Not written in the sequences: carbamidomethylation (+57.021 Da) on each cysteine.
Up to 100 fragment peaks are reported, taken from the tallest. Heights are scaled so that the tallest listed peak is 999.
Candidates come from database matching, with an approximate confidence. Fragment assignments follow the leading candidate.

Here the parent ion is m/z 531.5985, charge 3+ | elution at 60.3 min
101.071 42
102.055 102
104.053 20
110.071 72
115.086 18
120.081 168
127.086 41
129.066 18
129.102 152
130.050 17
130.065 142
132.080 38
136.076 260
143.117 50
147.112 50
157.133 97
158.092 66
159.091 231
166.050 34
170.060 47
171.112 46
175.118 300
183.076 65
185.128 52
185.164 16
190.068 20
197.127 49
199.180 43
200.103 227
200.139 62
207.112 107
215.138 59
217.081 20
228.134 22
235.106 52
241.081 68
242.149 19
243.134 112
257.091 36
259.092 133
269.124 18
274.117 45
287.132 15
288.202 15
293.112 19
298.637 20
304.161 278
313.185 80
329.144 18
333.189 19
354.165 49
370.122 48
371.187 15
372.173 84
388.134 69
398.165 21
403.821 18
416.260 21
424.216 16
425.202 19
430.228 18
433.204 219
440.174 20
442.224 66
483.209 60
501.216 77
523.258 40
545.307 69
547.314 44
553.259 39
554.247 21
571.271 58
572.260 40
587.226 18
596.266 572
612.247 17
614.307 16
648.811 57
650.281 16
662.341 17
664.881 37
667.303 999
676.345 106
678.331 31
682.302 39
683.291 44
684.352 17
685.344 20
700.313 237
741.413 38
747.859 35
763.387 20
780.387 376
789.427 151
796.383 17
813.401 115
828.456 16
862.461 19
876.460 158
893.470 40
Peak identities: 175.118: y1+; 304.161: y2+; 433.204: y3+; 596.266: y4+; 298.637: y4++; 667.303: y5+; 780.387: y6+; 893.470: y7+; 200.103: b2+; 313.185: b3+; 442.224: b4+; 571.271: b5+; 700.313: b6+; 813.401: b7+; 158.092: y1-NH3+; 287.132: y2-NH3+; 650.281: y5-NH3+; 183.076: b2-NH3+; 424.216: b4-H2O+; 425.202: b4-NH3+; 553.259: b5-H2O+; 554.247: b5-NH3+; 682.302: b6-H2O+; 683.291: b6-NH3+; 157.133: int(IA-CO); 185.128: int(IA); 207.112: int(AY-CO); 215.138: int(LE-CO); 235.106: int(AY); 241.081: int(EE-H2O); 242.149: int(QL); 243.134: int(LE); 259.092: int(EE); 293.112: int(YE); 354.165: int(LEE-H2O); 370.122: int(EEE-H2O); 372.173: int(LEE); 388.134: int(EEE); 501.216: int(LEEE); 101.071: imm(Q); 102.055: imm(E); 136.076: imm(Y)
Interpretation: AQLEEEIIAYEER
ID confidence: confident, 99%
Molecular formula: C69H109N17O26
Calculated mass: 1591.7730 Da
Intensity explained: 67%
From protein: Polyamine-modulated factor 1-binding protein 1 (PMFBP1, Q8TBY8)
Location: 774-786
Organism: Homo sapiens
Precursor neutral mass: 1591.774 Da
Residues the ladder does not order: A1-Q2

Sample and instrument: Origin (species): Homo sapiens. Sample details: material: ejaculated spermatozoa. The protease here was trypsin. Fragmentation: HCD.